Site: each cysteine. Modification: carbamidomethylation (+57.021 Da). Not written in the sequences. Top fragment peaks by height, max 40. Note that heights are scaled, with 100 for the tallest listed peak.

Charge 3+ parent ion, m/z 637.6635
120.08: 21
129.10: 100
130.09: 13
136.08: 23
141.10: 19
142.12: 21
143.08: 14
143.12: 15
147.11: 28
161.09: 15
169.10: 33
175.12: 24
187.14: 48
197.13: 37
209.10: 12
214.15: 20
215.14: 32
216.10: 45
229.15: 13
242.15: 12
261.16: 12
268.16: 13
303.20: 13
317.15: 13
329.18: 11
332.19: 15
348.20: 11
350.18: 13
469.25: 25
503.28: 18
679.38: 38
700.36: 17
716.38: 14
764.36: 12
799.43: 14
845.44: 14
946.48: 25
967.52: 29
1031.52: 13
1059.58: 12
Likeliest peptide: TSQLVSQLCNTPIHANK
Assignment confidence: probable, 90%
Modified residues: only the fixed ones | Elemental formula: C80H135N25O27S | Precursor mass error: +0.4 ppm | Intensity explained: 30% | Bonds covered: 6 of 16 | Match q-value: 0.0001 | Taxon: Proteus mirabilis | Precursor neutral mass: 1909.969 Da | Residues whose order the peaks leave open: T1-Q3, L4-T11, P12-I13
Fragment matches:
129.10 → y1-H2O
679.38 → y6
147.11 → y1
469.25 → y4
161.09 → a2
332.19 → y3
317.15 → b3
130.09 → y1-NH3
261.16 → y2

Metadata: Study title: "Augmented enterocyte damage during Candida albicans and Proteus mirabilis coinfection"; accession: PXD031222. The study's record names Candida albicans and Proteus mirabilis HI4320. Digestion protease: trypsin. Instrument: Q Exactive HF.